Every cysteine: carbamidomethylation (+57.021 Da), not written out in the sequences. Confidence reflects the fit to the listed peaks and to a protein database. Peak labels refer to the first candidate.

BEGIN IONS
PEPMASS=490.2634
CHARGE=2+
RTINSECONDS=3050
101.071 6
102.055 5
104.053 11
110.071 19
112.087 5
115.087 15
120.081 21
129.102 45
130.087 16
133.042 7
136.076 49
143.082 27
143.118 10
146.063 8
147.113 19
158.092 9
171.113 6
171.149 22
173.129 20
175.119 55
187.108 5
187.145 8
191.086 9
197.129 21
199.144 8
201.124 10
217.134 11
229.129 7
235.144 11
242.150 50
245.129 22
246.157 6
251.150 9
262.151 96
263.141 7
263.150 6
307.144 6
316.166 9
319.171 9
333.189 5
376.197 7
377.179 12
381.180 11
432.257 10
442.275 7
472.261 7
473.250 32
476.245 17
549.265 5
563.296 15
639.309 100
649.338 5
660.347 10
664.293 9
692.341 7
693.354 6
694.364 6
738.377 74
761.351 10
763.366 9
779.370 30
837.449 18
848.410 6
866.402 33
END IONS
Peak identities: y1+ (175.119) | y2+ (262.151) | y3+ (377.179) | y4+ (476.245) | y5+ (639.309) | y6+ (738.377) | y7+ (837.449) | b2+ (143.082) | b3+ (242.150) | y1-NH3+ (158.092) | a2+ (115.087) | AV-CO internal (143.118) | AV internal (171.113) | VV-CO internal (171.149) | VV internal (199.144) | VY-CO internal (235.144) | VY internal (263.141) | imm. R-NH3 (112.087) | imm. Y (136.076)
Call: AAVVYVDSR (0.99)
Modifications: none
Theoretical neutral mass: 978.5134 Da
Backbone bonds with an ion: 7 of 8
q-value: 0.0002
Source protein: Ketimine reductase mu-crystallin (DPMN_041283, A0A9D4CWM6)

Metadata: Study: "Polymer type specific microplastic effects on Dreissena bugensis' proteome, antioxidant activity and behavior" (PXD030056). In terms of species, the sample is from Dreissena rostriformis bugensis. Sample details: material: digestive gland. enzyme=trypsin. The instrument was Q Exactive HF-X.